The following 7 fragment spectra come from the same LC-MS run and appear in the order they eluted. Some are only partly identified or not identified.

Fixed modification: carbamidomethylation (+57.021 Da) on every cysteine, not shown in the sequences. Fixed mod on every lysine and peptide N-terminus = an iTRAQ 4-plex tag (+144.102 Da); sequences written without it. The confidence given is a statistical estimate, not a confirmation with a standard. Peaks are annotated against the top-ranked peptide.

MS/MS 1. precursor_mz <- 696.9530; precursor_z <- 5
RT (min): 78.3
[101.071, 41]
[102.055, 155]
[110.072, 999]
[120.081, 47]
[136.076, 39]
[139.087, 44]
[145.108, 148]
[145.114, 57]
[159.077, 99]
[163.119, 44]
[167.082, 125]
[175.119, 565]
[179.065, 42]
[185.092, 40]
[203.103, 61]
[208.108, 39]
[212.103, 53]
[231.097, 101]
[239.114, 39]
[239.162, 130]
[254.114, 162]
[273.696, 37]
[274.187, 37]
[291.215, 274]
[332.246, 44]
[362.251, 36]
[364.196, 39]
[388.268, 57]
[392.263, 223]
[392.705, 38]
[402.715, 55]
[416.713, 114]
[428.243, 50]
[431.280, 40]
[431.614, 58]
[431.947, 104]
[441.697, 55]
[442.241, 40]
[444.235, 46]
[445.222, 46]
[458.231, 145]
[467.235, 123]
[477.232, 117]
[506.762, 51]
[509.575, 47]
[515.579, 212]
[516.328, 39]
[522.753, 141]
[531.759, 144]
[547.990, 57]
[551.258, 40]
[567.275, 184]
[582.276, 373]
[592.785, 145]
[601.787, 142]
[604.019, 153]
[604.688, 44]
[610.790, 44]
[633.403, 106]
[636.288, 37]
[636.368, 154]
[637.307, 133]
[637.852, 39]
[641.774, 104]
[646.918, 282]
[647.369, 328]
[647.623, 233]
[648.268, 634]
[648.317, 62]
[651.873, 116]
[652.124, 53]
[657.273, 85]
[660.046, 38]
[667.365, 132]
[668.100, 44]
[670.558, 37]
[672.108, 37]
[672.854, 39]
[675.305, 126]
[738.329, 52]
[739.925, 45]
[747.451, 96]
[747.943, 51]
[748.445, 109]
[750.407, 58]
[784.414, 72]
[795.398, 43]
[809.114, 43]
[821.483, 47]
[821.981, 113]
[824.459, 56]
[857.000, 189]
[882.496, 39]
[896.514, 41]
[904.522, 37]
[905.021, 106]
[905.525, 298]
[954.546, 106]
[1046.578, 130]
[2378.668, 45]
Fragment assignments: y1 = 291.215, y2 = 392.263, y4 = 633.403, y7++ = 646.918, y7+++ = 431.614, y9++ = 747.943, y10++ = 821.483, y10+++ = 547.990, y11++ = 857.000, y12++ = 905.525, y12+++ = 604.019, y13+++ = 636.368, b5 = 582.276, b7++ = 416.713, b8++ = 467.235, b9++ = 531.759, b10++ = 567.275, y1-NH3 = 274.187, y12-H2O++ = 896.514, y15-NH3++ = 1046.578, b8-H2O++ = 458.231, b9-H2O++ = 522.753, b11-H3PO4++ = 601.787, b11-H2O++ = 641.774, b12-H3PO4++ = 637.307, b14-H3PO4++ = 738.329, internal-SP-H2O = 167.082, internal-SP = 185.092, internal-TE-CO = 203.103, internal-TE = 231.097, internal-HT = 239.114, Imm-Q = 101.071, Imm-E = 102.055, Imm-H = 110.072, Imm-F = 120.081, cleaved tag = 145.108, y7+++ 13C = 431.947, y9++ 13C = 748.445, y10++ 13C = 821.981
Putative peptide: HDAGGIHTEAS(ph)ADSPPAFSDKKDQITK picked at isotope +1 - 65% / HDAGGIHTEASADS(ph)PPAFSDKKDQITK picked at isotope +1 - 35%
Protein: Tyrosine-protein phosphatase non-receptor type 12 (Ptpn12, P35831) | Species: Mus musculus

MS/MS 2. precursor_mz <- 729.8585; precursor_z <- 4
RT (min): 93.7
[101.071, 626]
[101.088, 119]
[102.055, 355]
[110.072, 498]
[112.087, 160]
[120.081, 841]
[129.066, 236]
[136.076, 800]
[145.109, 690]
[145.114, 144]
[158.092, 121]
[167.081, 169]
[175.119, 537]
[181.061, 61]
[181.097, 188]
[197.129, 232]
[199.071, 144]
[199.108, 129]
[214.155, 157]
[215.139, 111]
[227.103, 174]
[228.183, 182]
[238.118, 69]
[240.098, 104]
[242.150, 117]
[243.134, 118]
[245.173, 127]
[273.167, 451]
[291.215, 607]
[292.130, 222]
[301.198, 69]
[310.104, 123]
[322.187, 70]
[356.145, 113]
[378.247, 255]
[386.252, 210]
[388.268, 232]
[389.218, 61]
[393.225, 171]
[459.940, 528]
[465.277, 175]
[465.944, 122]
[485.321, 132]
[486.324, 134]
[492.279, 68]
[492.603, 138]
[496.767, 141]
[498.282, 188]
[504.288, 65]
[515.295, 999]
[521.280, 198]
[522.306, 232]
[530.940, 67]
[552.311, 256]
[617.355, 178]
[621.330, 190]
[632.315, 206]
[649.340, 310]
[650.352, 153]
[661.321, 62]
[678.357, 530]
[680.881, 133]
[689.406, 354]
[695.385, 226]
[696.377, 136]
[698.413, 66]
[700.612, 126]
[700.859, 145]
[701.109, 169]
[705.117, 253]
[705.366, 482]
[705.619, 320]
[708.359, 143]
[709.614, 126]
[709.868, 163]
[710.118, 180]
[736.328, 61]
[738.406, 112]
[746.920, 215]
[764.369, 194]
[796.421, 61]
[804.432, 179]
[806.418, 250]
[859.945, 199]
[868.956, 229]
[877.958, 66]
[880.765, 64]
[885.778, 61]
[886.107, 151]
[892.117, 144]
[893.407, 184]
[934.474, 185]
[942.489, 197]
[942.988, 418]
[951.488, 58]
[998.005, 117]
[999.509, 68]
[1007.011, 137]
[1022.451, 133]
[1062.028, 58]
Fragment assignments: y1 = 291.215, y2 = 378.247, y3 = 465.277, y4 = 552.311, y10+++ = 492.603, y11+++ = 530.940, y14+++ = 661.321, b1 = 273.167, b2 = 386.252, b3 = 515.295, b4 = 678.357, b5 = 806.418, b6 = 934.474, y5-H3PO4 = 621.330, y6-H3PO4++ = 389.218, y8-H3PO4++ = 496.767, y10-H3PO4++ = 689.406, y11-H3PO4++ = 746.920, y12-H3PO4++ = 804.432, y13-H3PO4++ = 868.956, y14-H3PO4++ = 942.489, a1 = 245.173, prec-H3PO4++++ = 705.117, Imm-Q = 101.071, Imm-E = 102.055, Imm-R-NH3 = 112.087, Imm-F = 120.081, Imm-Y = 136.076, cleaved tag = 145.109, prec-H3PO4++++ 13C = 705.366, prec-H3PO4++++ 13C2 = 705.619, y14-H3PO4++ 13C = 942.988
Putative peptide: QLEYQQFEDDKLSQRS(ph)SSSK picked at isotope +1 - 75% / QLEYQQFEDDKLS(ph)QRSSSSK picked at isotope +1 - 10% / QLEYQQFEDDKLSQRSS(ph)SSK picked at isotope +1 - 10%

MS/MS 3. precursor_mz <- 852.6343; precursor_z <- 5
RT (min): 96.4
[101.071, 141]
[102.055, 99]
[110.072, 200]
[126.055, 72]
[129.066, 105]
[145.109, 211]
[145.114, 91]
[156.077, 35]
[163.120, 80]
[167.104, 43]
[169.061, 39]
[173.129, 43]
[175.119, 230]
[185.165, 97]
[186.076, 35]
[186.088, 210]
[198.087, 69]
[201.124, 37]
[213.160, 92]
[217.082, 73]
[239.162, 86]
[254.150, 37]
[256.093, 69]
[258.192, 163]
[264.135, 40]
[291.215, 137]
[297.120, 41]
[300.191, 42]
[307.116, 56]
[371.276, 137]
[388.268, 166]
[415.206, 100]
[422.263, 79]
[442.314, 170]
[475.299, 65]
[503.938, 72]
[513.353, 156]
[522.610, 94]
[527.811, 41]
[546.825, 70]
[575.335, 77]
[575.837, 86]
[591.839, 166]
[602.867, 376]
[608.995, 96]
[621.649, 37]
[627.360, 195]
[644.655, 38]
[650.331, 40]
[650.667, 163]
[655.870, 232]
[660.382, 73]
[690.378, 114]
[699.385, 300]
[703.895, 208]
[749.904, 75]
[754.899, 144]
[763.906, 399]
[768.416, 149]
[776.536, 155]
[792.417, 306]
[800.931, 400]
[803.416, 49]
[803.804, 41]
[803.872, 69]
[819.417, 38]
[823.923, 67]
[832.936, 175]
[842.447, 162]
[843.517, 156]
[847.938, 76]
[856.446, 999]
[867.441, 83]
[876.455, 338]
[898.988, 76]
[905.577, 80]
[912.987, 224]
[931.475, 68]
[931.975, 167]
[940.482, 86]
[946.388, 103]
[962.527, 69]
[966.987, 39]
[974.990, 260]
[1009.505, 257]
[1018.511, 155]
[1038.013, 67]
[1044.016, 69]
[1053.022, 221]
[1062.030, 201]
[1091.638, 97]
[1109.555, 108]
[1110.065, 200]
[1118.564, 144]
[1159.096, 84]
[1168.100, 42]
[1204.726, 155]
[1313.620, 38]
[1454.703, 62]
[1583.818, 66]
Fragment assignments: y1 = 175.119, y4 = 776.536, y5 = 905.577, y7 = 1091.638, y8 = 1204.726, y8++ = 602.867, y9++ = 660.382, y10++ = 703.895, y11++ = 768.416, y12++ = 832.936, y13++ = 876.455, y14++ = 940.482, b1 = 258.192, b2 = 371.276, b3 = 442.314, b4 = 513.353, b7 = 843.517, b7++ = 422.263, b9++ = 527.811, b10++ = 591.839, b11++ = 627.360, b12++ = 655.870, b13++ = 699.385, b14++ = 763.906, b15 = 1583.818, b15++ = 792.417, b16++ = 856.446, b17++ = 912.987, b18++ = 962.527, y13-H2O++ = 867.441, y14-H2O++ = 931.475, y14-NH3++ = 931.975, y15-H3PO4++ = 974.990, y16-H3PO4++ = 1018.511, y17-H3PO4++ = 1062.030, y18-H3PO4++ = 1118.564, y19-H3PO4++ = 1168.100, b13-H2O++ = 690.378, b14-H2O++ = 754.899, b16-NH3++ = 847.938, internal-AG = 129.066, internal-LS-CO = 173.129, internal-LV-CO = 185.165, internal-GQ = 186.088, internal-LS = 201.124, internal-LV = 213.160, internal-SE = 217.082, internal-VLS = 300.191, Imm-Q = 101.071, Imm-E = 102.055, cleaved tag = 145.109
Putative peptide: LIAASSRPNQAGSEGQLVLSSS(ph)QSEESDLGEEGKKR picked at isotope +2 - 50% / LIAASSRPNQAGSEGQLVLSSSQS(ph)EESDLGEEGKKR picked at isotope +2 - 25% / LIAASSRPNQAGSEGQLVLSS(ph)SQSEESDLGEEGKKR picked at isotope +2 - 15% / LIAASSRPNQAGSEGQLVLS(ph)SSQSEESDLGEEGKKR picked at isotope +2 - 5%
Protein: DCC-interacting protein 13-alpha (Appl1, Q8K3H0) | Species: Mus musculus

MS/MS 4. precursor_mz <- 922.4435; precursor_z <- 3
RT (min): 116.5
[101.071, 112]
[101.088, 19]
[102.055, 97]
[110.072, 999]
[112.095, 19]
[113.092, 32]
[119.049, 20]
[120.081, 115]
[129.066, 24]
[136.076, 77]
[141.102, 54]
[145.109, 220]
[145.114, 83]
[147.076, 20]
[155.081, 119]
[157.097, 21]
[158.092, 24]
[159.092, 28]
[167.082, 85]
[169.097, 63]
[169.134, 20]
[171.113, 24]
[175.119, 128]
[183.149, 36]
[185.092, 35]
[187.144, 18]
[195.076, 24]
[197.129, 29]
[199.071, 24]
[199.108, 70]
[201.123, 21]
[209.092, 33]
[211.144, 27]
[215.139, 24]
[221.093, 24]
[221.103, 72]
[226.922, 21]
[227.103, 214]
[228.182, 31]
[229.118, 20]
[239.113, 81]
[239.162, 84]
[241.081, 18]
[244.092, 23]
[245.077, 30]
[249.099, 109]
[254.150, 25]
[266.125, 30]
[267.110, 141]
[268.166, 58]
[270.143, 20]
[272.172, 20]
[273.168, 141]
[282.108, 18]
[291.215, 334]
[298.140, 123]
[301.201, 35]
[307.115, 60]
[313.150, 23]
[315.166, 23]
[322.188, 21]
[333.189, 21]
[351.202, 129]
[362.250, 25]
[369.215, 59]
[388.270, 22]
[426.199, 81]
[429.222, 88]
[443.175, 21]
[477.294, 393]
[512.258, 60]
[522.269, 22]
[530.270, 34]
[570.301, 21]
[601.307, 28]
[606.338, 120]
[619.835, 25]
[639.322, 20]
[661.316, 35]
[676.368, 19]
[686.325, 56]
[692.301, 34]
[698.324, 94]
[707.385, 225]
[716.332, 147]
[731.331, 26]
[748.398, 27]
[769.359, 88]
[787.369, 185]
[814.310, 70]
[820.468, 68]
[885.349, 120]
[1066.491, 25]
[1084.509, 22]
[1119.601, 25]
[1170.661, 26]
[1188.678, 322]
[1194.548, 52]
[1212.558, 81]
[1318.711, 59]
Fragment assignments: y1 = 291.215, y2 = 477.294, y3 = 606.338, y4 = 707.385, y5 = 820.468, y9 = 1188.678, b1 = 273.168, b6 = 814.310, b7 = 885.349, y9-H2O = 1170.661, y20-NH3++ = 1194.548, b3-H3PO4 = 429.222, b4-H3PO4 = 530.270, b5-H3PO4 = 601.307, b6-H3PO4 = 716.332, b7-H3PO4 = 787.369, b10-H3PO4 = 1084.509, b11-H3PO4 = 1212.558, internal-AP-CO = 141.102, internal-PG = 155.081, internal-AP = 169.097, internal-GI = 171.113, internal-IT-CO = 187.144, internal-IT-H2O = 197.129, internal-PE-CO = 199.108, internal-PE-H2O = 209.092, internal-IT = 215.139, internal-PE = 227.103, internal-HE-CO = 239.113, internal-HE-H2O = 249.099, internal-QH = 266.125, internal-HE = 267.110, internal-PGI = 268.166, internal-APE = 298.140, internal-PGIT = 369.215, internal-PEAQ = 426.199, internal-PEAQHE = 692.301, Imm-Q = 101.071, Imm-E = 102.055, Imm-H = 110.072, Imm-W = 159.092, cleaved tag = 145.109
Putative peptide: QSS(ph)TADAPEAQHEPGITITEWK picked at isotope +1 - 55% / QS(ph)STADAPEAQHEPGITITEWK picked at isotope +1 - 30% / QSST(ph)ADAPEAQHEPGITITEWK picked at isotope +1 - 10%
Protein: Phosphorylase b kinase regulatory subunit beta (Phkb, Q7TSH2) | Species: Mus musculus

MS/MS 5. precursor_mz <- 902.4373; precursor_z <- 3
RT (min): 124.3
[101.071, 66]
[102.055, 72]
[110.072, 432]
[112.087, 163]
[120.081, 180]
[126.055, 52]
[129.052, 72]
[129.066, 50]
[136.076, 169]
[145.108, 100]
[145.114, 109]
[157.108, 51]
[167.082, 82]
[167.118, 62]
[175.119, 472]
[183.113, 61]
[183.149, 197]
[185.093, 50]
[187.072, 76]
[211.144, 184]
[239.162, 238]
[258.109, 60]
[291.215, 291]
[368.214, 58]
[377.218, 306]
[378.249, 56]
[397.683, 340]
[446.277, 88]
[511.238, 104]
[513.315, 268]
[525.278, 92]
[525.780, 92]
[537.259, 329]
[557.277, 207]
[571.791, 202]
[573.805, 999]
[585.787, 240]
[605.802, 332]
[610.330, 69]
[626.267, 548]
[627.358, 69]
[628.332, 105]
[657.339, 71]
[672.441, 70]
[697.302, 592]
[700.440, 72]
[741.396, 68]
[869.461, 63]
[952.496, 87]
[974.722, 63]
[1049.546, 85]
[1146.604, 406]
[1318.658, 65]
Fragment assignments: y1 = 175.119, y4 = 513.315, y5 = 627.358, y6 = 741.396, y7 = 869.461, y9++ = 557.277, y10++ = 605.802, b4 = 511.238, b5 = 626.267, b6 = 697.302, b7++ = 397.683, y1-H2O = 157.108, y5-NH3 = 610.330, y8-CH4SO = 952.496, y9-CH4SO = 1049.546, y9-CH4SO++ = 525.278, y10-CH4SO = 1146.604, y10-CH4SO++ = 573.805, b10-H3PO4++ = 537.259, b11-H3PO4++ = 585.787, a3 = 368.214, internal-PL-CO = 183.149, internal-DA = 187.072, internal-PL = 211.144, Imm-Q = 101.071, Imm-H = 110.072, Imm-R-NH3 = 112.087, cleaved tag = 145.108, y9-CH4SO++ 13C = 525.780
Putative peptide: GGHDDAPPLS(ph)PLLPPM(ox)QNNPIQR picked at isotope +1 - 99%
Modified residues: phosphorylation on S10 and oxidation on M16 | Molecular formula: C111[13C]3H183N33[15N]O38PS | Theoretical neutral mass: 2703.2962 Da | Cleavages seen: 11 of 22 | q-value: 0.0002 | Protein: Suppressor of cytokine signaling 6 (Socs6, Q9JLY0) | Species: Mus musculus

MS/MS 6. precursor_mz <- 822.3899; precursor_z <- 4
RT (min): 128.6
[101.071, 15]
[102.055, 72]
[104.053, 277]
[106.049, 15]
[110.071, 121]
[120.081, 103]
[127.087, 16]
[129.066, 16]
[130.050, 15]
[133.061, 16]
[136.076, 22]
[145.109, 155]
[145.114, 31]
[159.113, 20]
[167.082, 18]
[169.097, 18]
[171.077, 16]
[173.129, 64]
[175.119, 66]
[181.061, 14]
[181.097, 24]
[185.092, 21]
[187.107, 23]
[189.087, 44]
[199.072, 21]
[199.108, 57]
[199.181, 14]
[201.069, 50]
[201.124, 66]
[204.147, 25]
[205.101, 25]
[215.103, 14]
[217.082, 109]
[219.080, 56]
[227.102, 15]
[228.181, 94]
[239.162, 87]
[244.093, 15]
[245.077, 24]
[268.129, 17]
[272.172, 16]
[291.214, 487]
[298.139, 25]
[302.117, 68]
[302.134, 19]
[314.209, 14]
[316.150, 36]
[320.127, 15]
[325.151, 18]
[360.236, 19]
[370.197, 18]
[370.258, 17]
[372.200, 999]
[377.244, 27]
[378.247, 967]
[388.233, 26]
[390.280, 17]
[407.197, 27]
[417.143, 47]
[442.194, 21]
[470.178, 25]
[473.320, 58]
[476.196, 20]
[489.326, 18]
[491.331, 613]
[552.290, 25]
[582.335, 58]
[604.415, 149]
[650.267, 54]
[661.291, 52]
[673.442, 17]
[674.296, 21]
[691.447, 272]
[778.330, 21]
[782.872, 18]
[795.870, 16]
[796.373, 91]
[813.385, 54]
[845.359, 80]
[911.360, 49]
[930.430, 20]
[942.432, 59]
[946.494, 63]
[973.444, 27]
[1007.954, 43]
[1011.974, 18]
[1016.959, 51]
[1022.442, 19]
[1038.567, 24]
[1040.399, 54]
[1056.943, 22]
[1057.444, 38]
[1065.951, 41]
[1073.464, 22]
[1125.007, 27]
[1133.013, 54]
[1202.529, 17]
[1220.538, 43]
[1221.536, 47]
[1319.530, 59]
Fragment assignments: y1 = 291.214, y2 = 378.247, y3 = 491.331, y4 = 604.415, y5 = 691.447, y8 = 1038.567, b3 = 470.178, b7 = 911.360, b8 = 1040.399, b12++ = 845.359, y2-H2O = 360.236, y3-H2O = 473.320, y5-H2O = 673.442, b3-H3PO4 = 372.200, b5-H2O = 650.267, b6-H2O = 778.330, b7-H3PO4 = 813.385, b8-H3PO4 = 942.432, b9-H3PO4 = 1073.464, b11-H3PO4 = 1319.530, b12-H3PO4++ = 796.373, b16-H2O++ = 1022.442, b17-H2O++ = 1065.951, b19-H3PO4++ = 1133.013, a1 = 204.147, internal-SV-CO = 159.113, internal-SV-H2O = 169.097, internal-TS-H2O = 171.077, internal-SL-CO = 173.129, internal-PT-H2O = 181.097, internal-SV = 187.107, internal-TS = 189.087, internal-DT-H2O = 199.072, internal-PT = 199.108, internal-MS-H2O = 201.069, internal-SL = 201.124, internal-VD = 215.103, internal-DT = 217.082, internal-MS = 219.080, internal-QD = 244.093, internal-DE = 245.077, internal-VDT-H2O = 298.139, internal-TMS-H2O = 302.117, internal-SVD = 302.134, internal-SLL = 314.209, internal-VDT = 316.150, internal-TMS = 320.127, internal-KP = 370.258, internal-DK = 388.233, internal-PTQD = 442.194, Imm-Q = 101.071, Imm-E = 102.055, Imm-M = 104.053, cleaved tag = 145.109
Putative peptide: SGT(ph)PTQDEMMDKPTSSSVDTMSLLSK picked at isotope +1 - 90% / S(ph)GTPTQDEMMDKPTSSSVDTMSLLSK picked at isotope +1 - 5%
Modified residues: phosphorylation on T3 | Molecular formula: C124[13C]9H226N32[15N]3O52PS3 | Theoretical neutral mass: 3284.5229 Da | Cleavages seen: 10 of 25 | Protein: Regulation of nuclear pre-mRNA domain-containing protein 2 (Rprd2, Q6NXI6) | Species: Mus musculus

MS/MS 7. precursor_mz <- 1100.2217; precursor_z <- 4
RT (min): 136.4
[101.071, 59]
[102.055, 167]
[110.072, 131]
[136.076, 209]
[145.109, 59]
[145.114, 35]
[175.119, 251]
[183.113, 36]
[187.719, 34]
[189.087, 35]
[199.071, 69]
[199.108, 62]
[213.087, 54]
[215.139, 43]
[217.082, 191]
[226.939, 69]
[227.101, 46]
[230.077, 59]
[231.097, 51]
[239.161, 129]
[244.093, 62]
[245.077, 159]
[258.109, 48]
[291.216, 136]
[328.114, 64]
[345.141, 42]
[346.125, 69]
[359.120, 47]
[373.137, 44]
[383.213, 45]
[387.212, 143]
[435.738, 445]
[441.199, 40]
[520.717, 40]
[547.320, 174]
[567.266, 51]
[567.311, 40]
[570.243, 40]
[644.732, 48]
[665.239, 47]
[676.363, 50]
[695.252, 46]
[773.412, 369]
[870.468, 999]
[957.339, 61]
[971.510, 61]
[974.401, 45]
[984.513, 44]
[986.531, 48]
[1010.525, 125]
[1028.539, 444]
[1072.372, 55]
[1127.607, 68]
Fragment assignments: y1 = 175.119, y5 = 547.320, y6 = 676.363, y7 = 773.412, y7++ = 387.212, y8 = 870.468, y8++ = 435.738, y9 = 971.510, y10 = 1028.539, y11 = 1127.607, b2 = 383.213, b4 = 665.239, b6 = 957.339, b7 = 1072.372, b9++ = 644.732, b10++ = 695.252, y10-H2O = 1010.525, b4-H3PO4 = 567.266, b7-H3PO4 = 974.401, internal-DT-CO = 189.087, internal-DT-H2O = 199.071, internal-TP = 199.108, internal-TE-H2O = 213.087, internal-TL = 215.139, internal-DT = 217.082, internal-PE = 227.101, internal-ND = 230.077, internal-TE = 231.097, internal-DQ = 244.093, internal-ED = 245.077, internal-QE = 258.109, internal-EDT-H2O = 328.114, internal-TDQ = 345.141, internal-EDT = 346.125, internal-NDE = 359.120, internal-DQE = 373.137, Imm-Q = 101.071, Imm-E = 102.055, Imm-H = 110.072, Imm-Y = 136.076, cleaved tag = 145.109
Putative peptide: HTS(ph)DYEDTDTEGGAYTDQELDETLNDEVGTPPESAITR picked at isotope +2 - 65% / HT(ph)SDYEDTDTEGGAYTDQELDETLNDEVGTPPESAITR picked at isotope +2 - 10% / HTS(ph)DYEDTDTEGGAYTDQELDETLN(deam)DEVGTPPESAITR picked at isotope +1 - 10%
Protein: Tight junction protein 1 (Tjp1, P39447) | Species: Mus musculus

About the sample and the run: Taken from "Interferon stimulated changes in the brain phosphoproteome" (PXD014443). Sample organism: Mus musculus. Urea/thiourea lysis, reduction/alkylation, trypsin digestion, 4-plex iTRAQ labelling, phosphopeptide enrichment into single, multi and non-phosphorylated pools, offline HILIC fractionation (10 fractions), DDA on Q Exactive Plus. The sample: material: primary astrocytes; extract: singly phosphorylated peptides; fraction: 2. Cleavage enzyme: trypsin.